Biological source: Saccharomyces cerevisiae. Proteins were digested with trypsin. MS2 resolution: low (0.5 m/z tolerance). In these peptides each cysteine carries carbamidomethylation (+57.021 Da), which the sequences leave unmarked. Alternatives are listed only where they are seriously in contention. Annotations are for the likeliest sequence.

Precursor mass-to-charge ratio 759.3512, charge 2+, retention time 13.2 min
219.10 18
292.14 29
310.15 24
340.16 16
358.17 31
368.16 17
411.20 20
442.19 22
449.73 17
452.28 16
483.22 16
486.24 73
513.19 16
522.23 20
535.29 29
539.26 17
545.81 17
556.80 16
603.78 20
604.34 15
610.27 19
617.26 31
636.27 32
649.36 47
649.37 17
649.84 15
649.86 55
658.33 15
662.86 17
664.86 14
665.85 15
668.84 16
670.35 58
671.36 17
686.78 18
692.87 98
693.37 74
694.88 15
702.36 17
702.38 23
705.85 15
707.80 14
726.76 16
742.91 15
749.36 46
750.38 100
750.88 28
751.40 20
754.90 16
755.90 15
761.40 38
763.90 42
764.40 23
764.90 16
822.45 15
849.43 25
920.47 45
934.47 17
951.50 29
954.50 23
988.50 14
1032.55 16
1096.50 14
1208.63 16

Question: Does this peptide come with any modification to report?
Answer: No, none.

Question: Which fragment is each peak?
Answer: y3 +HSD = 358.17, y5 +GA = 486.24, y7 +AL = 670.35, y12 = 1208.63, b3 +HGD = 310.15, b5 +PD = 522.23, b6 +N = 636.27, b7 +I = 749.36, b10 +VAL = 1032.55, b13 2+ +GAH = 649.36, b14 2+ +S = 692.87, y3-H2O = 340.16, y4-H2O = 411.20, b3-H2O = 292.14, prec-H2O 2+ = 750.38, y7 isotope = 671.36

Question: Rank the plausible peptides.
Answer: HGDPDNIVALGAHSD 99%

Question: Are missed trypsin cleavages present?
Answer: No missed sites.